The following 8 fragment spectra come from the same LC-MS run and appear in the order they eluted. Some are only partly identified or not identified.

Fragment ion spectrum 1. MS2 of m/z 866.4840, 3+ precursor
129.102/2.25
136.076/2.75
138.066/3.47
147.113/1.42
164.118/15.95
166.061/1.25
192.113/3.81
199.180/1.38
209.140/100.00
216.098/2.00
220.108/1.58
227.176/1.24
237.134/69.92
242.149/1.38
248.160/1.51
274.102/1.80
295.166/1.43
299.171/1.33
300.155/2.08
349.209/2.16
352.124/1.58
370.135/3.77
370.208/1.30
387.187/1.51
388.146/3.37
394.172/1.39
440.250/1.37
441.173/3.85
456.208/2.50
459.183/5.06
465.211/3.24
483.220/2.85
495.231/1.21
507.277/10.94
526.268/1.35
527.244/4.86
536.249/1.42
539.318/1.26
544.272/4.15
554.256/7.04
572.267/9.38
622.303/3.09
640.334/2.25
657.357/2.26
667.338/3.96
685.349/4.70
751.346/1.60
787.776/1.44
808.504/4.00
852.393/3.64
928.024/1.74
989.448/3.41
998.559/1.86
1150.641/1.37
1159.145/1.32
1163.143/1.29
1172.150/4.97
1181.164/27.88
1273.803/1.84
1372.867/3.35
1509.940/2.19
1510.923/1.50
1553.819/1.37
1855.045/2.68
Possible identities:
1. HVPTLQVLRPGLVVVHTEDGTTTK (probable)
Modified residues: none
Bonds covered: 11 of 23
Species: Mus musculus
Peptide ends: one end was not made by the enzyme
Order not fixed by the main ion series: H1-V2, P3-R9, P10-V14, G20-T21
Peak annotations:
129.102/2.25 <y1-H2O>
136.076/2.75 <none>
138.066/3.47 <none>
147.113/1.42 <y1>
164.118/15.95 <none>
166.061/1.25 <none>
192.113/3.81 <none>
199.180/1.38 <none>
209.140/100.00 <a2>
216.098/2.00 <none>
220.108/1.58 <none>
227.176/1.24 <none>
237.134/69.92 <b2>
242.149/1.38 <internal-LQ>
248.160/1.51 <y2>
274.102/1.80 <internal-DGT>
295.166/1.43 <none>
299.171/1.33 <none>
300.155/2.08 <none>
349.209/2.16 <y3>
352.124/1.58 <none>
370.135/3.77 <none>
370.208/1.30 <none>
387.187/1.51 <none>
388.146/3.37 <none>
394.172/1.39 <none>
440.250/1.37 <internal-PTLQ>
441.173/3.85 <none>
456.208/2.50 <none>
459.183/5.06 <none>
465.211/3.24 <none>
483.220/2.85 <none>
495.231/1.21 <y9^2+>
507.277/10.94 <y5>
526.268/1.35 <none>
527.244/4.86 <none>
536.249/1.42 <y10-NH3^2+>
539.318/1.26 <internal-PTLQV>
544.272/4.15 <none>
554.256/7.04 <none>
572.267/9.38 <none>
622.303/3.09 <y6>
640.334/2.25 <none>
657.357/2.26 <none>
667.338/3.96 <none>
685.349/4.70 <none>
751.346/1.60 <y7>
787.776/1.44 <y22^3+>
808.504/4.00 <none>
852.393/3.64 <y8>
928.024/1.74 <none>
989.448/3.41 <y9>
998.559/1.86 <none>
1150.641/1.37 <none>
1159.145/1.32 <none>
1163.143/1.29 <none>
1172.150/4.97 <y22-H2O^2+>
1181.164/27.88 <y22^2+>
1273.803/1.84 <none>
1372.867/3.35 <none>
1509.940/2.19 <b14>
1510.923/1.50 <none>
1553.819/1.37 <y15>
1855.045/2.68 <none>

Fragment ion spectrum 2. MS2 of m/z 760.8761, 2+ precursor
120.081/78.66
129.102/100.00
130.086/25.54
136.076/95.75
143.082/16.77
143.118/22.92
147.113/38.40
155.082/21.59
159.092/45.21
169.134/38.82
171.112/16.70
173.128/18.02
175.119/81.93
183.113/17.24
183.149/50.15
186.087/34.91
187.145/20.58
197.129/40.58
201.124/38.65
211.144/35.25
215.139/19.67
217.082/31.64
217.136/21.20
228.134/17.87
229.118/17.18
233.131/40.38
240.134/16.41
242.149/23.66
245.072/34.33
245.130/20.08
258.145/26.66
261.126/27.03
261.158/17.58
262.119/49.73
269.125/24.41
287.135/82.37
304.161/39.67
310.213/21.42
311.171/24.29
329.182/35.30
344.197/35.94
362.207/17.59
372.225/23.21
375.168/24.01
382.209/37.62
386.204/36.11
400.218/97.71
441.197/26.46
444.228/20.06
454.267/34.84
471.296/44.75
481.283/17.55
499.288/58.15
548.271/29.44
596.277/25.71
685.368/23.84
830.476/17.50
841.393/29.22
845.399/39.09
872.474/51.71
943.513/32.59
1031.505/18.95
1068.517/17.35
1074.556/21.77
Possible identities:
1. GGGQFMAPVEDITAK (likely)
Peak annotations:
120.081/78.66 <Imm-F>
129.102/100.00 <y1-H2O>
130.086/25.54 <y1-NH3>
136.076/95.75 <none>
143.082/16.77 <none>
143.118/22.92 <none>
147.113/38.40 <y1>
155.082/21.59 <none>
159.092/45.21 <none>
169.134/38.82 <none>
171.112/16.70 <none>
173.128/18.02 <none>
175.119/81.93 <none>
183.113/17.24 <none>
183.149/50.15 <none>
186.087/34.91 <none>
187.145/20.58 <none>
197.129/40.58 <none>
201.124/38.65 <y2-NH3>
211.144/35.25 <none>
215.139/19.67 <none>
217.082/31.64 <none>
217.136/21.20 <none>
228.134/17.87 <none>
229.118/17.18 <none>
233.131/40.38 <none>
240.134/16.41 <none>
242.149/23.66 <none>
245.072/34.33 <none>
245.130/20.08 <none>
258.145/26.66 <none>
261.126/27.03 <none>
261.158/17.58 <none>
262.119/49.73 <none>
269.125/24.41 <none>
287.135/82.37 <none>
304.161/39.67 <none>
310.213/21.42 <none>
311.171/24.29 <none>
329.182/35.30 <none>
344.197/35.94 <none>
362.207/17.59 <none>
372.225/23.21 <none>
375.168/24.01 <none>
382.209/37.62 <none>
386.204/36.11 <none>
400.218/97.71 <none>
441.197/26.46 <none>
444.228/20.06 <none>
454.267/34.84 <none>
471.296/44.75 <none>
481.283/17.55 <none>
499.288/58.15 <none>
548.271/29.44 <none>
596.277/25.71 <none>
685.368/23.84 <none>
830.476/17.50 <none>
841.393/29.22 <none>
845.399/39.09 <b9>
872.474/51.71 <y8>
943.513/32.59 <y9>
1031.505/18.95 <none>
1068.517/17.35 <none>
1074.556/21.77 <y10>

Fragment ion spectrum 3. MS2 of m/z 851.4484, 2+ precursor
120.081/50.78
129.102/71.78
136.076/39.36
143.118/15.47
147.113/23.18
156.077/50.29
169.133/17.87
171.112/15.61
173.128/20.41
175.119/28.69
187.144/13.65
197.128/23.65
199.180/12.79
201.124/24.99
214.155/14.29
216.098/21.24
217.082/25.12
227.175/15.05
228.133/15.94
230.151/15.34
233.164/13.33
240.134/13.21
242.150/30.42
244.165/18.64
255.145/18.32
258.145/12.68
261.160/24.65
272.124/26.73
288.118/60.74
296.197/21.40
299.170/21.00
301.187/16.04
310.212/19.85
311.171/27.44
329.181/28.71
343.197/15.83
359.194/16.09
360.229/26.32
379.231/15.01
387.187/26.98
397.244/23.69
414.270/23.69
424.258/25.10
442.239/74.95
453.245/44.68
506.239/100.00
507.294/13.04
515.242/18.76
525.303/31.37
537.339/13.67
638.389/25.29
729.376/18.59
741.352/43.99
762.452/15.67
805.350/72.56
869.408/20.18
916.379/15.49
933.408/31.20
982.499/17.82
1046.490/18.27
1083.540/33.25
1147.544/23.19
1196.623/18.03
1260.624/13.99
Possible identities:
1. AGSLLLTIQPSDPM[Oxidation]SR (confident)
Modified residues: oxidation on M14
Bonds covered: 9 of 15
Species: Mus musculus
Peptide ends: one end was not made by the enzyme
Order not fixed by the main ion series: A1-S3, P10-D12, P13-S15
Peak annotations:
120.081/50.78 <none>
129.102/71.78 <none>
136.076/39.36 <none>
143.118/15.47 <none>
147.113/23.18 <none>
156.077/50.29 <none>
169.133/17.87 <none>
171.112/15.61 <none>
173.128/20.41 <none>
175.119/28.69 <y1>
187.144/13.65 <none>
197.128/23.65 <none>
199.180/12.79 <none>
201.124/24.99 <none>
214.155/14.29 <none>
216.098/21.24 <b3>
217.082/25.12 <none>
227.175/15.05 <none>
228.133/15.94 <none>
230.151/15.34 <none>
233.164/13.33 <none>
240.134/13.21 <internal-GSL-H2O>
242.150/30.42 <none>
244.165/18.64 <none>
255.145/18.32 <none>
258.145/12.68 <internal-GSL>
261.160/24.65 <none>
272.124/26.73 <none>
288.118/60.74 <none>
296.197/21.40 <none>
299.170/21.00 <none>
301.187/16.04 <a4>
310.212/19.85 <none>
311.171/27.44 <b4-H2O>
329.181/28.71 <b4>
343.197/15.83 <internal-TIQ>
359.194/16.09 <none>
360.229/26.32 <none>
379.231/15.01 <none>
387.187/26.98 <none>
397.244/23.69 <none>
414.270/23.69 <none>
424.258/25.10 <b5-H2O>
442.239/74.95 <y4-CH4SO>
453.245/44.68 <none>
506.239/100.00 <y4>
507.294/13.04 <none>
515.242/18.76 <y9-NH3^2+>
525.303/31.37 <none>
537.339/13.67 <b6-H2O>
638.389/25.29 <b7-H2O>
729.376/18.59 <none>
741.352/43.99 <y7-CH4SO>
762.452/15.67 <none>
805.350/72.56 <y7>
869.408/20.18 <y8-CH4SO>
916.379/15.49 <y8-NH3>
933.408/31.20 <y8>
982.499/17.82 <y9-CH4SO>
1046.490/18.27 <y9>
1083.540/33.25 <y10-CH4SO>
1147.544/23.19 <y10>
1196.623/18.03 <y11-CH4SO>
1260.624/13.99 <y11>

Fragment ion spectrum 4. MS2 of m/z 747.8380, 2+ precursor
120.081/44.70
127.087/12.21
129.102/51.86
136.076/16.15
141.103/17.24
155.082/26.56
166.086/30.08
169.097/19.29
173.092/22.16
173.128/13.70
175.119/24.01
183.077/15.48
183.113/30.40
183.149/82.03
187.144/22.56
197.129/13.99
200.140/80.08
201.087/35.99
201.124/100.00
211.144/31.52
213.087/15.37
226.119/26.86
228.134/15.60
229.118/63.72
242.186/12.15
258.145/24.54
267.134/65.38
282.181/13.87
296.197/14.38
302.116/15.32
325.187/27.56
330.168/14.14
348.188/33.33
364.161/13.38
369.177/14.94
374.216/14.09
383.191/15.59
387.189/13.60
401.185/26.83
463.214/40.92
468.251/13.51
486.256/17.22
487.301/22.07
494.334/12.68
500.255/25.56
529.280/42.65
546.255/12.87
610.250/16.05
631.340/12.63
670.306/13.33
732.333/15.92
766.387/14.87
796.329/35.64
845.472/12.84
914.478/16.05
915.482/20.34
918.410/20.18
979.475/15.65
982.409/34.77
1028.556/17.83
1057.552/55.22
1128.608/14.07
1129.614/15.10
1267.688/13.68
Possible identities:
1. SSGPALWWM[Oxidation]N[Deamidated]GSGK (probable)
Modified residues: oxidation on M9 and deamidation on N10
Bonds covered: 5 of 13
Species: Mus musculus
Order not fixed by the main ion series: S1-L6, G11-K14
Peak annotations:
120.081/44.70 <none>
127.087/12.21 <none>
129.102/51.86 <y1-H2O>
136.076/16.15 <none>
141.103/17.24 <none>
155.082/26.56 <none>
166.086/30.08 <none>
169.097/19.29 <none>
173.092/22.16 <none>
173.128/13.70 <none>
175.119/24.01 <none>
183.077/15.48 <none>
183.113/30.40 <none>
183.149/82.03 <none>
187.144/22.56 <none>
197.129/13.99 <none>
200.140/80.08 <none>
201.087/35.99 <none>
201.124/100.00 <none>
211.144/31.52 <none>
213.087/15.37 <none>
226.119/26.86 <none>
228.134/15.60 <none>
229.118/63.72 <none>
242.186/12.15 <none>
258.145/24.54 <none>
267.134/65.38 <none>
282.181/13.87 <none>
296.197/14.38 <none>
302.116/15.32 <none>
325.187/27.56 <none>
330.168/14.14 <none>
348.188/33.33 <y4>
364.161/13.38 <none>
369.177/14.94 <none>
374.216/14.09 <none>
383.191/15.59 <none>
387.189/13.60 <none>
401.185/26.83 <none>
463.214/40.92 <y5>
468.251/13.51 <none>
486.256/17.22 <none>
487.301/22.07 <none>
494.334/12.68 <none>
500.255/25.56 <none>
529.280/42.65 <none>
546.255/12.87 <y6-CH4SO>
610.250/16.05 <y6>
631.340/12.63 <none>
670.306/13.33 <none>
732.333/15.92 <y7-CH4SO>
766.387/14.87 <none>
796.329/35.64 <y7>
845.472/12.84 <none>
914.478/16.05 <none>
915.482/20.34 <none>
918.410/20.18 <y8-CH4SO>
979.475/15.65 <none>
982.409/34.77 <y8>
1028.556/17.83 <none>
1057.552/55.22 <none>
1128.608/14.07 <none>
1129.614/15.10 <none>
1267.688/13.68 <none>

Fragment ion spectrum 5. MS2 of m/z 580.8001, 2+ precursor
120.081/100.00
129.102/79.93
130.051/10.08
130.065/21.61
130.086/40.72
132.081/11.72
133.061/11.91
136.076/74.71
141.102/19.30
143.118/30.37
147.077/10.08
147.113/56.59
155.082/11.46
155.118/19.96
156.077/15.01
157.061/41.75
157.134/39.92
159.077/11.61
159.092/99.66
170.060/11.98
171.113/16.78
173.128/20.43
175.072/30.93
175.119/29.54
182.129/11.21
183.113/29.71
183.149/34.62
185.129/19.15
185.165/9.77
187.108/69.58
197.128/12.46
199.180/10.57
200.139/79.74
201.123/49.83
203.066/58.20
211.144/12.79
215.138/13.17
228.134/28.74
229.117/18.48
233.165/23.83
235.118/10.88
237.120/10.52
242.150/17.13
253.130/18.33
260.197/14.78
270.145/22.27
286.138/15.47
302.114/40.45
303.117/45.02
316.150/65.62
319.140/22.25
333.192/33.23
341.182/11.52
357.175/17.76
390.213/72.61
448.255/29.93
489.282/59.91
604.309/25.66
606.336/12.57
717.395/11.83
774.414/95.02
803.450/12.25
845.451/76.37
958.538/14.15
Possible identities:
1. SDLAGLDVGWK (confident)
Modified residues: none
Bonds covered: 9 of 10
Species: Mus musculus
Peptide ends: one end was not made by the enzyme
Order not fixed by the main ion series: S1-D2
Peak annotations:
120.081/100.00 <none>
129.102/79.93 <y1-H2O>
130.051/10.08 <none>
130.065/21.61 <none>
130.086/40.72 <y1-NH3>
132.081/11.72 <none>
133.061/11.91 <none>
136.076/74.71 <none>
141.102/19.30 <none>
143.118/30.37 <none>
147.077/10.08 <none>
147.113/56.59 <y1>
155.082/11.46 <none>
155.118/19.96 <none>
156.077/15.01 <none>
157.061/41.75 <none>
157.134/39.92 <none>
159.077/11.61 <none>
159.092/99.66 <Imm-W>
170.060/11.98 <none>
171.113/16.78 <none>
173.128/20.43 <none>
175.072/30.93 <a2>
175.119/29.54 <none>
182.129/11.21 <none>
183.113/29.71 <none>
183.149/34.62 <none>
185.129/19.15 <none>
185.165/9.77 <none>
187.108/69.58 <none>
197.128/12.46 <none>
199.180/10.57 <none>
200.139/79.74 <none>
201.123/49.83 <none>
203.066/58.20 <b2>
211.144/12.79 <none>
215.138/13.17 <none>
228.134/28.74 <none>
229.117/18.48 <none>
233.165/23.83 <none>
235.118/10.88 <none>
237.120/10.52 <none>
242.150/17.13 <internal-LAG>
253.130/18.33 <none>
260.197/14.78 <none>
270.145/22.27 <none>
286.138/15.47 <internal-GLD>
302.114/40.45 <none>
303.117/45.02 <none>
316.150/65.62 <b3>
319.140/22.25 <none>
333.192/33.23 <y2>
341.182/11.52 <none>
357.175/17.76 <internal-DLAG>
390.213/72.61 <y3>
448.255/29.93 <none>
489.282/59.91 <y4>
604.309/25.66 <y5>
606.336/12.57 <none>
717.395/11.83 <y6>
774.414/95.02 <y7>
803.450/12.25 <none>
845.451/76.37 <y8>
958.538/14.15 <y9>

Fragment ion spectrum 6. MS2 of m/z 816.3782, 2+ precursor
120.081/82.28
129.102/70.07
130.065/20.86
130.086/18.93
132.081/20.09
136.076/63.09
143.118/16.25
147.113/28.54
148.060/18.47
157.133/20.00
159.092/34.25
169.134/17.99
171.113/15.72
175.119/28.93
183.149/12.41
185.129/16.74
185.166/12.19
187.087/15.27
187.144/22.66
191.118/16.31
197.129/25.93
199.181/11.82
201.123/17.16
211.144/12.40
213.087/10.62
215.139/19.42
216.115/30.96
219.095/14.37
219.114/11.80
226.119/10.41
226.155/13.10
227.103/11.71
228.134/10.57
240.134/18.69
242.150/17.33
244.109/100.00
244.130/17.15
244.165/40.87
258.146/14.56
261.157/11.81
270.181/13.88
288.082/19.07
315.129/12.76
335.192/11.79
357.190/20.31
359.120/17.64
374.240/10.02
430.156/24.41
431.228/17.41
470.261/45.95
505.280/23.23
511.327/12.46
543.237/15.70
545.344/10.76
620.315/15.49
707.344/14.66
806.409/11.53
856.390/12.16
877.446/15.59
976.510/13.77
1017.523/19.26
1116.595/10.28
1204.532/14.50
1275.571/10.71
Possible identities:
1. GWLAGYQMNFETSK (likely)
Peak annotations:
120.081/82.28 <Imm-F>
129.102/70.07 <y1-H2O>
130.065/20.86 <none>
130.086/18.93 <y1-NH3>
132.081/20.09 <none>
136.076/63.09 <Imm-Y>
143.118/16.25 <none>
147.113/28.54 <y1>
148.060/18.47 <none>
157.133/20.00 <none>
159.092/34.25 <Imm-W>
169.134/17.99 <none>
171.113/15.72 <none>
175.119/28.93 <none>
183.149/12.41 <none>
185.129/16.74 <none>
185.166/12.19 <none>
187.087/15.27 <none>
187.144/22.66 <none>
191.118/16.31 <none>
197.129/25.93 <none>
199.181/11.82 <none>
201.123/17.16 <none>
211.144/12.40 <none>
213.087/10.62 <none>
215.139/19.42 <none>
216.115/30.96 <a2>
219.095/14.37 <none>
219.114/11.80 <none>
226.119/10.41 <none>
226.155/13.10 <none>
227.103/11.71 <none>
228.134/10.57 <none>
240.134/18.69 <none>
242.150/17.33 <internal-LAG>
244.109/100.00 <b2>
244.130/17.15 <none>
244.165/40.87 <none>
258.146/14.56 <none>
261.157/11.81 <none>
270.181/13.88 <none>
288.082/19.07 <none>
315.129/12.76 <none>
335.192/11.79 <y3>
357.190/20.31 <b3>
359.120/17.64 <none>
374.240/10.02 <none>
430.156/24.41 <none>
431.228/17.41 <none>
470.261/45.95 <none>
505.280/23.23 <none>
511.327/12.46 <none>
543.237/15.70 <none>
545.344/10.76 <none>
620.315/15.49 <none>
707.344/14.66 <y6-H2O>
806.409/11.53 <none>
856.390/12.16 <y7>
877.446/15.59 <none>
976.510/13.77 <none>
1017.523/19.26 <none>
1116.595/10.28 <none>
1204.532/14.50 <y10>
1275.571/10.71 <y11>

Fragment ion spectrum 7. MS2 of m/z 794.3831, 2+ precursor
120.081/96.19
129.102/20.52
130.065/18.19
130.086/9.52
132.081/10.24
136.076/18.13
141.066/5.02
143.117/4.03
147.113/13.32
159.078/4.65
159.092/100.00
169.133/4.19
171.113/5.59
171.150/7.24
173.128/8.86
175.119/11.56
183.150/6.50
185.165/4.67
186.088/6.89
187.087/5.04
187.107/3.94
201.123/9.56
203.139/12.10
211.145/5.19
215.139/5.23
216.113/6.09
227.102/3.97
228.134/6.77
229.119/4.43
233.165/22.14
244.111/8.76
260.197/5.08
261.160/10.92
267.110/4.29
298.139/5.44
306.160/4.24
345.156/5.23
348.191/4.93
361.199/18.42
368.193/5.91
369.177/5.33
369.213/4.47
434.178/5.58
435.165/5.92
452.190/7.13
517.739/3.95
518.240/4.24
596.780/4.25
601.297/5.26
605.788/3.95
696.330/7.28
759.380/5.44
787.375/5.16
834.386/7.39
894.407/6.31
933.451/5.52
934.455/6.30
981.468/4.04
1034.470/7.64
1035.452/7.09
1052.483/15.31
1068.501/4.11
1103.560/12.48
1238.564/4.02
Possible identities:
1. QGHEPPTFTGWFLA (probable)
Modified residues: none
Bonds covered: 6 of 13
Species: Mus musculus
Peptide ends: one end was not made by the enzyme
Order not fixed by the main ion series: Q1-G2, H3-E4, P5-F8, T9-G10, L13-A14
Peak annotations:
120.081/96.19 <Imm-F>
129.102/20.52 <none>
130.065/18.19 <none>
130.086/9.52 <none>
132.081/10.24 <none>
136.076/18.13 <none>
141.066/5.02 <internal-TG-H2O>
143.117/4.03 <none>
147.113/13.32 <none>
159.078/4.65 <internal-TG>
159.092/100.00 <Imm-W>
169.133/4.19 <none>
171.113/5.59 <none>
171.150/7.24 <none>
173.128/8.86 <none>
175.119/11.56 <none>
183.150/6.50 <none>
185.165/4.67 <none>
186.088/6.89 <b2>
187.087/5.04 <none>
187.107/3.94 <none>
201.123/9.56 <none>
203.139/12.10 <y2>
211.145/5.19 <none>
215.139/5.23 <none>
216.113/6.09 <internal-GW-CO>
227.102/3.97 <internal-EP>
228.134/6.77 <none>
229.119/4.43 <none>
233.165/22.14 <internal-FL-CO>
244.111/8.76 <internal-GW>
260.197/5.08 <none>
261.160/10.92 <internal-FL>
267.110/4.29 <internal-HE>
298.139/5.44 <none>
306.160/4.24 <none>
345.156/5.23 <internal-TGW>
348.191/4.93 <none>
361.199/18.42 <none>
368.193/5.91 <none>
369.177/5.33 <none>
369.213/4.47 <none>
434.178/5.58 <b4-H2O>
435.165/5.92 <b4-NH3>
452.190/7.13 <b4>
517.739/3.95 <b10-H2O^2+>
518.240/4.24 <b10-H2O^2+ isotope>
596.780/4.25 <none>
601.297/5.26 <internal-PPTFTG>
605.788/3.95 <none>
696.330/7.28 <none>
759.380/5.44 <none>
787.375/5.16 <none>
834.386/7.39 <none>
894.407/6.31 <b8>
933.451/5.52 <none>
934.455/6.30 <none>
981.468/4.04 <none>
1034.470/7.64 <b10-H2O>
1035.452/7.09 <b10-NH3>
1052.483/15.31 <b10>
1068.501/4.11 <none>
1103.560/12.48 <none>
1238.564/4.02 <b11>

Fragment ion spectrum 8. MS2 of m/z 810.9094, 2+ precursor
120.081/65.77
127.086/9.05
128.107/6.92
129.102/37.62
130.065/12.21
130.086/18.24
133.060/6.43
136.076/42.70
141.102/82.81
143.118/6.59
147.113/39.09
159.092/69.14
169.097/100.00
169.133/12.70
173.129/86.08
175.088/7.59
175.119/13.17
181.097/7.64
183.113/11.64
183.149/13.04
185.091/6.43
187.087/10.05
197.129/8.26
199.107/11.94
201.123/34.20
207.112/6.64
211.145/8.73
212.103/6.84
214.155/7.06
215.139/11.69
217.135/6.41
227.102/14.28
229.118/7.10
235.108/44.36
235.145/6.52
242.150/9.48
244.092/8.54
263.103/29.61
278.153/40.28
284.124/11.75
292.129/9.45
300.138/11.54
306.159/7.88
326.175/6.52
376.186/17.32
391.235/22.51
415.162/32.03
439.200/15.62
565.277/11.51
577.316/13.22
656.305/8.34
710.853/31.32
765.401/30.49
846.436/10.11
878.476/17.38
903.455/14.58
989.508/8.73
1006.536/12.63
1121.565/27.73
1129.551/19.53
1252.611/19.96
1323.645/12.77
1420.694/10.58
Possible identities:
1. SIPAMDQLSTWLMK (confident)
Modified residues: none
Bonds covered: 11 of 13
Species: Mus musculus
Peptide ends: one end was not made by the enzyme
Order not fixed by the main ion series: S1-I2, S9-T10
Peak annotations:
120.081/65.77 <none>
127.086/9.05 <none>
128.107/6.92 <none>
129.102/37.62 <y1-H2O>
130.065/12.21 <none>
130.086/18.24 <y1-NH3>
133.060/6.43 <none>
136.076/42.70 <none>
141.102/82.81 <none>
143.118/6.59 <none>
147.113/39.09 <y1>
159.092/69.14 <Imm-W>
169.097/100.00 <none>
169.133/12.70 <none>
173.129/86.08 <a2>
175.088/7.59 <none>
175.119/13.17 <none>
181.097/7.64 <none>
183.113/11.64 <b2-H2O>
183.149/13.04 <none>
185.091/6.43 <none>
187.087/10.05 <none>
197.129/8.26 <none>
199.107/11.94 <none>
201.123/34.20 <b2>
207.112/6.64 <none>
211.145/8.73 <none>
212.103/6.84 <none>
214.155/7.06 <none>
215.139/11.69 <none>
217.135/6.41 <none>
227.102/14.28 <none>
229.118/7.10 <none>
235.108/44.36 <none>
235.145/6.52 <none>
242.150/9.48 <none>
244.092/8.54 <none>
263.103/29.61 <none>
278.153/40.28 <y2>
284.124/11.75 <none>
292.129/9.45 <none>
300.138/11.54 <internal-PAM>
306.159/7.88 <none>
326.175/6.52 <none>
376.186/17.32 <none>
391.235/22.51 <y3>
415.162/32.03 <internal-PAMD>
439.200/15.62 <none>
565.277/11.51 <none>
577.316/13.22 <y4>
656.305/8.34 <internal-PAMDQL>
710.853/31.32 <y12^2+>
765.401/30.49 <y6>
846.436/10.11 <none>
878.476/17.38 <y7>
903.455/14.58 <none>
989.508/8.73 <y8-NH3>
1006.536/12.63 <y8>
1121.565/27.73 <y9>
1129.551/19.53 <none>
1252.611/19.96 <y10>
1323.645/12.77 <y11>
1420.694/10.58 <y12>

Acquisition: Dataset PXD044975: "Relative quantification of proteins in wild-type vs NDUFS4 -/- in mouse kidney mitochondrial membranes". Sample: Mus musculus. Conditions of this sample: material: kidney mitochondrial membranes; genotype: wild type; health: healthy; time: age 4-5 weeks. Protease: trypsin. Fragmentation: HCD; instrument: Q Exactive HF.